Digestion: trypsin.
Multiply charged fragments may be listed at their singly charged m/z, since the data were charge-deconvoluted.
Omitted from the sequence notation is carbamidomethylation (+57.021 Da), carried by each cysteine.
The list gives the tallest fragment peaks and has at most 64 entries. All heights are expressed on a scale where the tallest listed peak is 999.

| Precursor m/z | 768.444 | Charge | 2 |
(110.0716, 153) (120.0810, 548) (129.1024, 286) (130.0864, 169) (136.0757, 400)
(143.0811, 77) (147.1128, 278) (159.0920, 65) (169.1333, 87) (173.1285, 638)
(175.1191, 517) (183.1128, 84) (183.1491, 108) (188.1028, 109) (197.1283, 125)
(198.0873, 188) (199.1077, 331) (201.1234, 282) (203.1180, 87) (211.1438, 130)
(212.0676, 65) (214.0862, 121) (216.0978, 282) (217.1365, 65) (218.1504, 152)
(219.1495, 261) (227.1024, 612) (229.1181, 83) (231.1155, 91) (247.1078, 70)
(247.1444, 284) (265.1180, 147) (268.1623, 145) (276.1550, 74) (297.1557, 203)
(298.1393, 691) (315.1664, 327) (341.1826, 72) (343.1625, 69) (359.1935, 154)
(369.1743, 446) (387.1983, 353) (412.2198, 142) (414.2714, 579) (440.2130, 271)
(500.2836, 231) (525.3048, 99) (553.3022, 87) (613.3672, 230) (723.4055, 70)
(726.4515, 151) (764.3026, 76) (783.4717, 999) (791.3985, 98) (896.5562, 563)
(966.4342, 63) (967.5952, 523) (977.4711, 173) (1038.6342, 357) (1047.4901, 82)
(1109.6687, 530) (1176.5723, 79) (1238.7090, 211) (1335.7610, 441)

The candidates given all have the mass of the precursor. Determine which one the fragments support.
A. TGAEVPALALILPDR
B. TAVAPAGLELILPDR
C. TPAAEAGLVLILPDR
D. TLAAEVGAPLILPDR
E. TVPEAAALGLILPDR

E
A count of matched b and y ions gives 5 for A, 5 for B, 7 for C, 5 for D and 13 for E.

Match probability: 0.99
Peak labels: 173.13 [a2] | 175.12 [y1] | 183.11 [b2-H2O] | 201.12 [b2] | 298.14 [internal PEA] | 343.16 [internal EAAA] | 369.17 [internal PEAA] | 387.20 [y3] | 440.21 [internal PEAAA] | 500.28 [y4] | 553.30 [internal PEAAAL] | 613.37 [y5] | 726.45 [y6] | 783.47 [y7] | 896.56 [y8] | 967.60 [y9] | 1038.63 [y10] | 1109.67 [y11] | 1238.71 [y12] | 1335.76 [y13]